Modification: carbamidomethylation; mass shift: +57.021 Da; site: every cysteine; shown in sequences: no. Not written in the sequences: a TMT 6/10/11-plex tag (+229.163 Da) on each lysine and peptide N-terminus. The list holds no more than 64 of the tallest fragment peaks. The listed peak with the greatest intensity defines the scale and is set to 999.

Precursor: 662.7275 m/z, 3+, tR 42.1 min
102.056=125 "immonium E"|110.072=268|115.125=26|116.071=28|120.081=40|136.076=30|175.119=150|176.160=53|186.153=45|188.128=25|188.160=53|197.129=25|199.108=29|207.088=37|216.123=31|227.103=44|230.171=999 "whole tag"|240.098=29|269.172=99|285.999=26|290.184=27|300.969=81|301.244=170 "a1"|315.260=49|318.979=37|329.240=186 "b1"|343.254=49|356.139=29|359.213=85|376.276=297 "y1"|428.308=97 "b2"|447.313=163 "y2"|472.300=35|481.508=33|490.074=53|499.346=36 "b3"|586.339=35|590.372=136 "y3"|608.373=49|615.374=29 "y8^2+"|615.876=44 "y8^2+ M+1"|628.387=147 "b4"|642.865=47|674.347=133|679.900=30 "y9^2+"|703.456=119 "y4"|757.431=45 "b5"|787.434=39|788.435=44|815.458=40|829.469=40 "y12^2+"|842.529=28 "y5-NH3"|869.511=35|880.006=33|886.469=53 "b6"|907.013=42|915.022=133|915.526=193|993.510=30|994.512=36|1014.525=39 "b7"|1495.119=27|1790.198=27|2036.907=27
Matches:
1. VVAEEEQLRLE(+14.02)AK: probable
Elemental formula: C82[13C]8H154N20[15N]2O27
Precursor error: +2.2 ppm
Share of listed intensity explained: 53%
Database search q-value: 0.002
From protein: Ryanodine receptor 1 (Ryr1, E9PZQ0)
Taxon: Mus musculus
Observed mass: 1985.161 Da
Order not shown by the fragments: L8-R9

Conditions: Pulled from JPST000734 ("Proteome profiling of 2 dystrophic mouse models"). The material is from Mus musculus. Recorded for this sample: strain: C57BL/6 background; material: tibialis anterior muscle; health: mixed: healthy and Duchenne muscular dystrophy models; time: 80 weeks of age; multiplexed genotypes: wild type, mdx, mdx52 (3 mice each); fraction: IEF fraction 71. Digestion enzyme: trypsin. Fragmentation was carried out by HCD, with Q Exactive as the instrument.